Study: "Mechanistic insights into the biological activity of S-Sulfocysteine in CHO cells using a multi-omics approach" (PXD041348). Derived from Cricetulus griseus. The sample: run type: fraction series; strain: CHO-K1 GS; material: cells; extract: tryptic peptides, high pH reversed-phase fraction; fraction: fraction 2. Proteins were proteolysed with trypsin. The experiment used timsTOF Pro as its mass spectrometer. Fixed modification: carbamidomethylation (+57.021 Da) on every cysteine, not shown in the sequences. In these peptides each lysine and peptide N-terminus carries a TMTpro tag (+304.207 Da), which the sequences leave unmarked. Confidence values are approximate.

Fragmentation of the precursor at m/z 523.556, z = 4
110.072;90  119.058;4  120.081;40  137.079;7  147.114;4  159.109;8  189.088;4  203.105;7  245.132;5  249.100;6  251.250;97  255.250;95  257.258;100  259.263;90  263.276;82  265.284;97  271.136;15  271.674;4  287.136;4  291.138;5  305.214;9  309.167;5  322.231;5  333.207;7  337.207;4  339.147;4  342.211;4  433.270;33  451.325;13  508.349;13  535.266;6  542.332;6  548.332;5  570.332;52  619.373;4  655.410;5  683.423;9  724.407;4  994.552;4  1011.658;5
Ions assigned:
y1 +K: 451.325
y2 +G: 508.349
y4 +SE: 724.407
b1 +Q: 433.270
b2 +H: 570.332
b3 +I: 683.423
b3^2: 342.211
y3-18: 619.373
b3-18^2: 333.207
b6-18: 994.552
a2: 542.332
a3: 655.410
Imm-H: 110.072
cleaved tag: 305.214
Candidate sequences:
1. QHIISEELISEGK (prob. 98%)
Chemical formula: C80[13C]14H157N19[15N]4O29 | Bonds covered: 6 of 12 | From protein: ADP-sugar pyrophosphatase (Nudt5, A0A8C2LLD2) | Measured neutral mass: 2090.195 Da